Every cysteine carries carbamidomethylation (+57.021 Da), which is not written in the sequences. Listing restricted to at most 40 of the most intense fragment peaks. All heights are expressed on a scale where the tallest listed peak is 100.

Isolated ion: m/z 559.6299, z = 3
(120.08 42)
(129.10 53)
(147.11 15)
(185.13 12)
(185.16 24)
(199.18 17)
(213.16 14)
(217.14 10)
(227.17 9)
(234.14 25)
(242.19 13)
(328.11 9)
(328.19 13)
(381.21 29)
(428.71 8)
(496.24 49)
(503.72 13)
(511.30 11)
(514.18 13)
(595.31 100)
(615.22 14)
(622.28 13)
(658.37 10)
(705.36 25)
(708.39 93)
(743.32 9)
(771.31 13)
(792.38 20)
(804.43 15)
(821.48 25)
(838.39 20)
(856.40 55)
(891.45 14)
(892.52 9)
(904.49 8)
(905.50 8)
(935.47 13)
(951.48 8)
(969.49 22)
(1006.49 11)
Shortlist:
1) IKTPDDGEILVDFSK [confident]
Formula: C75H121N17O26
Mass error: +0.6 ppm
Protein match: Glucose-6-phosphate isomerase (NEZAVI_LOCUS11364, A0A9P0HHF3)
Position in protein: 72-86
Organism: Nezara viridula
Residues the ladder does not order: I1-K2, T3-E8
Assignments: 595.31 (y_5); 708.39 (y_6); 856.40 (b_8); 129.10 (y_1-H2O); 496.24 (y_4); 120.08 (imm(F)); 381.21 (y_3); 821.48 (y_7); 234.14 (y_2); 185.16 (int. LV-CO); 969.49 (b_9); 838.39 (b_8-H2O); 199.18 (int. IL-CO); 147.11 (y_1); 213.16 (int. LV); 514.18 (int. PDDGE); 328.19 (int. LVD); 242.19 (b_2); 328.11 (int. PDD); 227.17 (int. IL); 951.48 (b_9-H2O); 428.71 (b_8^2)

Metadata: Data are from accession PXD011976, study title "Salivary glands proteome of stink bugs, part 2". The sample material stems from Nezara viridula. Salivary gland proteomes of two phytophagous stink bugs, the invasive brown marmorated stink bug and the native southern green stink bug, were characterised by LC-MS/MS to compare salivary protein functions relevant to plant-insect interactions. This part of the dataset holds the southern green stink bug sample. Recorded for this sample: material: salivary glands; sex and stage: mature female; extract: soluble protein extract, trypsin digest. The protein sample was treated with trypsin for digestion. What were the spectra measured on? Q Exactive Plus.